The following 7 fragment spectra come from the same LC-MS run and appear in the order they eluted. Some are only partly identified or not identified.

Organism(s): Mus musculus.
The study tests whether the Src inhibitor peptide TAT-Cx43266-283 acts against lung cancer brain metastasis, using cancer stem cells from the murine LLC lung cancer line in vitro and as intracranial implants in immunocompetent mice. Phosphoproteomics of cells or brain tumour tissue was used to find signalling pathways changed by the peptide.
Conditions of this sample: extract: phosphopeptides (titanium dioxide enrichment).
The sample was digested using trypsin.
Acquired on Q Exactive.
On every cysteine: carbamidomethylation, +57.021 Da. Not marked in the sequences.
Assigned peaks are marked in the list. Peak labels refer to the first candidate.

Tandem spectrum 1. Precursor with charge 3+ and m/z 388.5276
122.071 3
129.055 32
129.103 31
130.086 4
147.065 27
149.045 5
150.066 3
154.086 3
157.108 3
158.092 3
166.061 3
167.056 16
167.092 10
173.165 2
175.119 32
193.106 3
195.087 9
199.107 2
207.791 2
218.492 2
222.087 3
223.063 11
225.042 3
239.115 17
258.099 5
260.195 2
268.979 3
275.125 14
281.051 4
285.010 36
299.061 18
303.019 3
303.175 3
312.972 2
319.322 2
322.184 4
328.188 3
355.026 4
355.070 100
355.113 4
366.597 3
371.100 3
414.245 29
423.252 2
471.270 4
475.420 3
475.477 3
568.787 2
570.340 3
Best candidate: no reliable match

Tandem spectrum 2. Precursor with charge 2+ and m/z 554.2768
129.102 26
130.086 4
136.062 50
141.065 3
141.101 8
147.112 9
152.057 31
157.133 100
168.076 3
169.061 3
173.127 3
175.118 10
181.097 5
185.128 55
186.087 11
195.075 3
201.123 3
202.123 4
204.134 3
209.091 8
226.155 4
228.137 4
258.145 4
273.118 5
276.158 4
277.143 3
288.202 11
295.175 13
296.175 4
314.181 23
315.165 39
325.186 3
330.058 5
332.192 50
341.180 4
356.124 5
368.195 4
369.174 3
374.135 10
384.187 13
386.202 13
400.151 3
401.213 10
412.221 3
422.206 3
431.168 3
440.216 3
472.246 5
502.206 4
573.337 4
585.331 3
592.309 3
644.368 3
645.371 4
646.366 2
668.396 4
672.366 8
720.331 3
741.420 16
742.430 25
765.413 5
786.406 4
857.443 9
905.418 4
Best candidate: no peptide assigned

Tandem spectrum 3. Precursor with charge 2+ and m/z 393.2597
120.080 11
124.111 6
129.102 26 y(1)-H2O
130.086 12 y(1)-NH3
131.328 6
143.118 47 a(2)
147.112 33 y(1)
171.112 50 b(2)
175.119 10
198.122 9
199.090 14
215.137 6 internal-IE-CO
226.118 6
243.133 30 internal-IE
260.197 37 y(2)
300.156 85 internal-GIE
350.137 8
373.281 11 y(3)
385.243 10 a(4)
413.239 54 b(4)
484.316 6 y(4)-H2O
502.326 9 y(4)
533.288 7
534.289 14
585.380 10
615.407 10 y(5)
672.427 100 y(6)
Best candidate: IGIEIIK
Certainty: high, 98%
Alternative assignments: none

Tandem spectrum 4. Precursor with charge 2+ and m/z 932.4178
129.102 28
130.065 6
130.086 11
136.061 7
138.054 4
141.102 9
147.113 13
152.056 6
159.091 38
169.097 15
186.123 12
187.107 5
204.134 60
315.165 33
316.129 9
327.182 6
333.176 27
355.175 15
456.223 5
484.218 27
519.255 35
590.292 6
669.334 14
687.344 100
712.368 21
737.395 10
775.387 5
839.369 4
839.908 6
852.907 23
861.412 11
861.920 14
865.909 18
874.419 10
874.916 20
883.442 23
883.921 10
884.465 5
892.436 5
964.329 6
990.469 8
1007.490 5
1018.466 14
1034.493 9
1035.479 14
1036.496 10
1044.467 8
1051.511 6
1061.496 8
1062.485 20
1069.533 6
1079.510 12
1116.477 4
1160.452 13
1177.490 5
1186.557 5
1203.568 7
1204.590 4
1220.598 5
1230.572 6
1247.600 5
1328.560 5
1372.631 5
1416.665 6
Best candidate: unknown

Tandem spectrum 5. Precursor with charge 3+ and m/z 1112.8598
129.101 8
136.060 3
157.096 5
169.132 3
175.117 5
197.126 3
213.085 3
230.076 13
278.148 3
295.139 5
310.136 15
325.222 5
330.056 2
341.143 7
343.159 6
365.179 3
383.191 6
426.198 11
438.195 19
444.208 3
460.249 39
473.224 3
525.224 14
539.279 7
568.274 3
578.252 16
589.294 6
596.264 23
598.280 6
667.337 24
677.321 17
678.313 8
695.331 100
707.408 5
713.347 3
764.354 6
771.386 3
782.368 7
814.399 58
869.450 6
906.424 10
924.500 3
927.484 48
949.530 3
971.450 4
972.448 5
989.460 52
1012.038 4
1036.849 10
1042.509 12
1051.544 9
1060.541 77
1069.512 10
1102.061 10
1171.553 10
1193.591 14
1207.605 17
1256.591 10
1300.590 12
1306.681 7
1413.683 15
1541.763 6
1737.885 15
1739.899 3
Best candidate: unassigned

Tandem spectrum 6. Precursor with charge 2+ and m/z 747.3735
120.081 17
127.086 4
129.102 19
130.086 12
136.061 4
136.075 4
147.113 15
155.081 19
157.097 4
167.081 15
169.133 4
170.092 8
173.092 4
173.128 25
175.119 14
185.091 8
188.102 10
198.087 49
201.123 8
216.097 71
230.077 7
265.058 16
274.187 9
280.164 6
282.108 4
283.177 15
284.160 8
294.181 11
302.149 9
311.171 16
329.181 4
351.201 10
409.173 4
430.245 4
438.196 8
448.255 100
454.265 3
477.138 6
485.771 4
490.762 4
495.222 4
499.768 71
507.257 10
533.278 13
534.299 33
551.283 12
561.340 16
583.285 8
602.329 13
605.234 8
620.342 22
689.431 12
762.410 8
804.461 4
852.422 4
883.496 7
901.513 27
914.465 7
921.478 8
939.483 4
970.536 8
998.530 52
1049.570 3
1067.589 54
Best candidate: unknown

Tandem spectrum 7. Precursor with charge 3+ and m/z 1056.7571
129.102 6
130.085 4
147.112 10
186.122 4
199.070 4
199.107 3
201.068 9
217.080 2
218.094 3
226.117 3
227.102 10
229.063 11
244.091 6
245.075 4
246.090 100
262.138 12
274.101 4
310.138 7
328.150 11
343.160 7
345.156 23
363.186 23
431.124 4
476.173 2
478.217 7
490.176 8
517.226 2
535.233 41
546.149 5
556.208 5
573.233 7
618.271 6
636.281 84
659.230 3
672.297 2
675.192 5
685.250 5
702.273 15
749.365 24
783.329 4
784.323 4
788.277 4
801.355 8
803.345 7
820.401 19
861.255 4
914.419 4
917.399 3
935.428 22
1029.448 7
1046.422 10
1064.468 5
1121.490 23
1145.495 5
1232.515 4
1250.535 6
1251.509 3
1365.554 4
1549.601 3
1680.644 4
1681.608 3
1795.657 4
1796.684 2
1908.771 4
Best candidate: unknown